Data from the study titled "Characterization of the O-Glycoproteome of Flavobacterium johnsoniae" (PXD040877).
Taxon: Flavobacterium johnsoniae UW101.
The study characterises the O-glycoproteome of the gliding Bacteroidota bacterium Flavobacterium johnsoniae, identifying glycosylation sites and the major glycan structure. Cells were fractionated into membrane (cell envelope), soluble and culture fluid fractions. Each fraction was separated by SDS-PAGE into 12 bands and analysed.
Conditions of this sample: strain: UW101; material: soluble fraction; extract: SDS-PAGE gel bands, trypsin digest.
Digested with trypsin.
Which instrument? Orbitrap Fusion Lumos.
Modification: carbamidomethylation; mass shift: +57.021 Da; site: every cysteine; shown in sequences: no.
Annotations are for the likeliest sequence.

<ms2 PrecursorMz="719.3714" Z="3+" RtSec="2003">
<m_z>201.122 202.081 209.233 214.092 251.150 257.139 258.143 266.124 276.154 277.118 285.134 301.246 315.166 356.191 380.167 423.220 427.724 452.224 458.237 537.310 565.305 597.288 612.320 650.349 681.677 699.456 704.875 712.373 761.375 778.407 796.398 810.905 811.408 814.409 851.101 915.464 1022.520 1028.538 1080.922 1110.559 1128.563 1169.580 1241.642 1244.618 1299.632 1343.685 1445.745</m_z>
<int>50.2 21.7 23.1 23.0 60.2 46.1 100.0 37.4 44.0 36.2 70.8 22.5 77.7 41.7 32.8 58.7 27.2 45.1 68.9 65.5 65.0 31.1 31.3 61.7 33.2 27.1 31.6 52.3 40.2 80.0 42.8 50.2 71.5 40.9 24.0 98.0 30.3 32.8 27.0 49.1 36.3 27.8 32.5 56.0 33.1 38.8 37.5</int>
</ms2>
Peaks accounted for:
y2 +EK	276.154
y3 +F	423.220
y5 +NL	650.349
y6 +Q	778.407
y7 +H	915.464
y7^2	458.237
y8 +I	1028.538
y10 +SE	1244.618
y11 +V	1343.685
y13^2 +FT	796.398
y17^3	681.677
b2 +IS	201.122
b3 +N	315.166
b5 +LH	565.305
b6 +F	712.373
b10	1128.563
b11 +I	1241.642
b14^2 +HQN	810.905
y2-H2O	258.143
y6-NH3	761.375
b10-H2O	1110.559
b11-H2O^2	612.320
a5	537.310
int(SN)	202.081
int(LH)	251.150
int(HF-CO)	257.139
int(HQ)	266.124
int(FE)	277.118
int(HF)	285.134
int(QNL)	356.191
int(HQN)	380.167
int(SNLH)	452.224
b14^2 iso1	811.408
Sequences that fit:
- ISNLHFTVSEIHQNLFEK - 0.99
Calculated monoisotopic mass: 2155.1062 Da
Precursor mass error: -6.4 ppm
Matched intensity: 81%
Bonds covered: 14 of 17
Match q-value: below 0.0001
Protein: ATPase/kinase involved in NAD metabolism-like protein (Fjoh_1586, A5FJJ4)
Residues: 390-407
Organism: Flavobacterium johnsoniae
Neutral mass: 2155.092 Da
Order not shown by the fragments: L4-H5, S9-E10, E17-K18